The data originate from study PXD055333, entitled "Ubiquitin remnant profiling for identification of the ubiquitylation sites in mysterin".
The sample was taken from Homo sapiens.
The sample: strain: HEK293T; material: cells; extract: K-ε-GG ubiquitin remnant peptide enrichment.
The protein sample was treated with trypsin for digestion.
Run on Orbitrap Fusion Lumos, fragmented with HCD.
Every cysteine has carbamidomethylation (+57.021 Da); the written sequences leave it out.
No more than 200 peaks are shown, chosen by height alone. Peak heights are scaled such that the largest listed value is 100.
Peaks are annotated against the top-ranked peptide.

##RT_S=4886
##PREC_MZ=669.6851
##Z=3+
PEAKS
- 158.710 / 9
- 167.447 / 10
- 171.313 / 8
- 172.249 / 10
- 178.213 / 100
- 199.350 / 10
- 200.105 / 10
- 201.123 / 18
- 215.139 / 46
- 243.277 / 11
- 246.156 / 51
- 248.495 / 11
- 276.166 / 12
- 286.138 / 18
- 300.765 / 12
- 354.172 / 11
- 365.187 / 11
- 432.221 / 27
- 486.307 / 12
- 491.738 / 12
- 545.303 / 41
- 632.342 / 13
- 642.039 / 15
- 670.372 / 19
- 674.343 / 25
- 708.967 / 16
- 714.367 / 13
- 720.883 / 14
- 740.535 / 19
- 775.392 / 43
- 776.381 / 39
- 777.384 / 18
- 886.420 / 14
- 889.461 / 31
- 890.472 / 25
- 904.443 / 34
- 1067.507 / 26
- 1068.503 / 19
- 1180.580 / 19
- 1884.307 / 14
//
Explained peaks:
215.139,a2
246.156,y2
432.221,y4
545.303,y5
674.343,y6
775.392,y7
886.420,y8-18
904.443,y8
1067.507,y9
1068.503,y9 M+1
1180.580,y10
Match: ELTGLK(gg)ALYETELADAR
Reliability: 99%
Modifications: a diglycine remnant of ubiquitin on K6
Mass error: +0.7 ppm
Intensity explained: 40%
From protein: Lamin-B1 (LMNB1, P20700)
Position in protein: 74-90
Residues the ladder does not order: E1-A7, A14-D15, A16-R17